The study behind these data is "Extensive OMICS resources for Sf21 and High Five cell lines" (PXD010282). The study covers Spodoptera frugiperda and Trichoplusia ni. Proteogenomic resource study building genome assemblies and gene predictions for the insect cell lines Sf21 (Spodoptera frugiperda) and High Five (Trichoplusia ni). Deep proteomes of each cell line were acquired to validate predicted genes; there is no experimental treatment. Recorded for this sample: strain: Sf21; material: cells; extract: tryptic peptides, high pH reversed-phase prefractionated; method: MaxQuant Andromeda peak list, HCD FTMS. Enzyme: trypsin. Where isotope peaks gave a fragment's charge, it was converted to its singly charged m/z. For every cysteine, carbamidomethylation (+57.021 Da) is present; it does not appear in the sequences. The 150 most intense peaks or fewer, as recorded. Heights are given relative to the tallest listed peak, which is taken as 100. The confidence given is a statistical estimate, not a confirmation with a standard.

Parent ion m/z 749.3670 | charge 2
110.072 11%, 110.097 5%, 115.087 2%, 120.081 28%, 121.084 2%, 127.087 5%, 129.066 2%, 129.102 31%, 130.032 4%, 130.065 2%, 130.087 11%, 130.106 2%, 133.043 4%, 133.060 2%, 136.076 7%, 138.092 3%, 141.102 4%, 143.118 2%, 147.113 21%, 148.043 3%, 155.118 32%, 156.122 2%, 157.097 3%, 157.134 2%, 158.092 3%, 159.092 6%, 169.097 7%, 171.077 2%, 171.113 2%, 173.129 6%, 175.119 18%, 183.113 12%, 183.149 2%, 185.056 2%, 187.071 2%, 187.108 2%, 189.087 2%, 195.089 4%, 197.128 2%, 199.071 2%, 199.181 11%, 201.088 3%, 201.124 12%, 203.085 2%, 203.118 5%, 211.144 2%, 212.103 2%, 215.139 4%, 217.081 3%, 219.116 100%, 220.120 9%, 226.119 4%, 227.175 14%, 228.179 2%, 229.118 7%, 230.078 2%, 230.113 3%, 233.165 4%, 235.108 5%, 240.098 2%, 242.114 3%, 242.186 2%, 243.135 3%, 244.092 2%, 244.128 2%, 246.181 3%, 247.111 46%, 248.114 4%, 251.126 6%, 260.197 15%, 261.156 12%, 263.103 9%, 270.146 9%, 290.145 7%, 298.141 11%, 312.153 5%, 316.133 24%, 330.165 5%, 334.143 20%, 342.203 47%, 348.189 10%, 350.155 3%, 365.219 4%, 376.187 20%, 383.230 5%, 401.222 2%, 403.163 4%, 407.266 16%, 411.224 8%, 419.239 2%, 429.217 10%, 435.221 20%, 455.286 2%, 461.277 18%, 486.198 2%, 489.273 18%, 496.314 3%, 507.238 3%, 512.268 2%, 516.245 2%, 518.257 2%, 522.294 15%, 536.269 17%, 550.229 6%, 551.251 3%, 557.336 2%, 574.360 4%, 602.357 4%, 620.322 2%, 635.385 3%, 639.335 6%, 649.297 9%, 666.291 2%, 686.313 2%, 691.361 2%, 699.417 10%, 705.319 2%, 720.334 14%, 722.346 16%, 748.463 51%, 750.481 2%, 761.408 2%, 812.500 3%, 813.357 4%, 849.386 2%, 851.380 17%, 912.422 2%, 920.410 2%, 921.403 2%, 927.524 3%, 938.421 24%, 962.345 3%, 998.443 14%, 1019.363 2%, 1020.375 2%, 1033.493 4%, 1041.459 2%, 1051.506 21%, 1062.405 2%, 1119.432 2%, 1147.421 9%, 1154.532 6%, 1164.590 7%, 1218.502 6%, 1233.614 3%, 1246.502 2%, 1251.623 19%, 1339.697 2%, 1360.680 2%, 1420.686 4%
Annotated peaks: [(129.102, "y(1)-H2O"), (130.087, "y(1)-NH3"), (147.113, "y(1)"), (159.092, "imm. W"), (183.113, "b(2)-CH4SO"), (219.116, "a(2)"), (220.120, "a(2) isotope"), (244.128, "y(2)-NH3"), (247.111, "b(2)"), (248.114, "b(2) isotope"), (261.156, "y(2)"), (270.146, "b(3)-CH4SO"), (312.153, "internal-LSE-H2O"), (316.133, "b(3)-H2O"), (330.165, "internal-LSE"), (334.143, "b(3)"), (348.189, "y(3)"), (383.230, "b(4)-CH4SO"), (403.163, "internal-SEW"), (429.217, "b(4)-H2O"), (435.221, "y(4)"), (496.314, "b(5)-CH4SO"), (516.245, "internal-LSEW"), (518.257, "y(5)-H2O"), (536.269, "y(5)"), (705.319, "y(6)-NH3"), (722.346, "y(6)"), (920.410, "y(8)-H2O"), (938.421, "y(8)"), (1033.493, "y(9)-H2O"), (1051.506, "y(9)"), (1164.590, "y(10)"), (1233.614, "y(11)-H2O"), (1251.623, "y(11)")]
Match: M(+15.99)VSILSEWTSSNK
Est. probability: 0.99
Calculated monoisotopic mass: 1496.7181 Da | Observed mass: 1496.719 Da | Order not fixed by the main ion series: M1-V2, S6-E7